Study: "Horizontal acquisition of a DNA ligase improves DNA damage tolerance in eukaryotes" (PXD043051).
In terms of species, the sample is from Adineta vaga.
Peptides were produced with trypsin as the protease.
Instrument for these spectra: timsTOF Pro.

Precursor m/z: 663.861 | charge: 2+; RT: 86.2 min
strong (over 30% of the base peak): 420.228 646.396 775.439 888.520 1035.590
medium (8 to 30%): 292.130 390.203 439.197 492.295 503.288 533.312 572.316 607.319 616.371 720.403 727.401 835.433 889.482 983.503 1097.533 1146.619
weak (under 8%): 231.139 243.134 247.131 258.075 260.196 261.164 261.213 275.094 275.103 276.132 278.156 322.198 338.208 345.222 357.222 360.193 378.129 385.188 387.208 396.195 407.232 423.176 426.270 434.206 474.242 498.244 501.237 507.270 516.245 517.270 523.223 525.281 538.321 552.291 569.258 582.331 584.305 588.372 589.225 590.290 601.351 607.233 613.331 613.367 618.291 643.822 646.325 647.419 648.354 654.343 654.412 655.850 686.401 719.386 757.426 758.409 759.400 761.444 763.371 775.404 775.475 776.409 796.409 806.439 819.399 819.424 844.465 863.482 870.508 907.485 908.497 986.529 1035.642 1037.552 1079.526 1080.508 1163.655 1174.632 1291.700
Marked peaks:
1035.590,y8
888.520,y7
775.439,y6
646.396,y5
420.228,y3
533.312,y4
292.130,b2
1146.619,y9-17
390.203,FLE internal
439.197,b3
503.288,FLEL internal
889.482,b7-18
757.426,y6-18
776.409,b6-18
275.103,b2-17
387.208,LLC[+57.0215] internal
260.196,y2
276.132,QF internal
552.291,b4
516.245,ELLC[+57.0215] internal
907.485,b7
243.134,LE internal
582.331,y9^2+
758.409,y6-17
870.508,y7-18
1163.655,y9
Sequence: YQFLELLC[+57.0215]LK
How sure: 0.99
Mods: carbamidomethylation on C8; Elemental formula: C63H99N13O16S; Calculated mass: 1325.7053 Da; Explained intensity: 58%; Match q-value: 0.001; Neutral mass: 1325.707 Da; Residues whose order the peaks leave open: L9-K10
Looks chimeric with: DLDFDIDFVAR [z=2] - y3 345.222, y4 492.295, y5 607.319, y6 720.403, y7 835.433, y9 1097.533